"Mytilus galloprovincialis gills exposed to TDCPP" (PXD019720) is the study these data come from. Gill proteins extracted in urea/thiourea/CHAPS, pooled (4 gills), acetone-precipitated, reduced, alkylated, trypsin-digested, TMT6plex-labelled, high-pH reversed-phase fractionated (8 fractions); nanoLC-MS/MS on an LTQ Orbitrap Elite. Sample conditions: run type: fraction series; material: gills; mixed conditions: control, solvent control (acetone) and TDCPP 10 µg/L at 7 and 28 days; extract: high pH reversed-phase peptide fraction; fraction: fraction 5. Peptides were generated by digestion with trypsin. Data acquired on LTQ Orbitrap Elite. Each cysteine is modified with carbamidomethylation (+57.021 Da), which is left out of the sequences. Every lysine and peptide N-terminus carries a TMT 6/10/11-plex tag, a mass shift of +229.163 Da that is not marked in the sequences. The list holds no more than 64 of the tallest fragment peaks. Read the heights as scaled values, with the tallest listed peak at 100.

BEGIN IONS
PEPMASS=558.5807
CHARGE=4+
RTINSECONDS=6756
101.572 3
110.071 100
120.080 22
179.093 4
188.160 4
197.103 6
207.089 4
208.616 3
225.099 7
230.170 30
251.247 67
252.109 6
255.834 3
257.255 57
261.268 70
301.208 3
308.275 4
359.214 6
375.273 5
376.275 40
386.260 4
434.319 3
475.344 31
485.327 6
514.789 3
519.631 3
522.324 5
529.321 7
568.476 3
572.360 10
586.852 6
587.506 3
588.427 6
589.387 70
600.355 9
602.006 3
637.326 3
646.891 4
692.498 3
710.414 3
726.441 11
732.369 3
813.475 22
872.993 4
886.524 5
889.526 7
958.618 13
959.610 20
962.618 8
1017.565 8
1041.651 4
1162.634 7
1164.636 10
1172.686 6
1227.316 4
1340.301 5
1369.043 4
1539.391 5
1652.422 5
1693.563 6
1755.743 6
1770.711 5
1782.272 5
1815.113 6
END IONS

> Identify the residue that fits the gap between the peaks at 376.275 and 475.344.
A residue mass of 99.068, that of valine (V), matches the observed gap of 99.069.

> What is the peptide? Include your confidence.
  ELKVDEFVSHNVK (99%)

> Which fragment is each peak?
mz,ion
110.071,H immonium
120.080,F immonium
197.103,internal SH-CO
207.089,internal SH-H2O
225.099,internal SH
230.170,intact tag
252.109,internal HN
359.214,b1
376.275,y1
475.344,y2
522.324,b5(2+)
572.360,y3-NH3
586.852,b6(2+)
589.387,y3
726.441,y4
813.475,y5
1172.686,b6

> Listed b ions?
b1, b5 and b6.

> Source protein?
S-(hydroxymethyl)glutathione dehydrogenase (MGAL_10B056466, A0A8B6GYI0), residues 348 to 360 (shared; other genes: 1).

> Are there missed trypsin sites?
Cleavage was missed after K3, for a total of 1.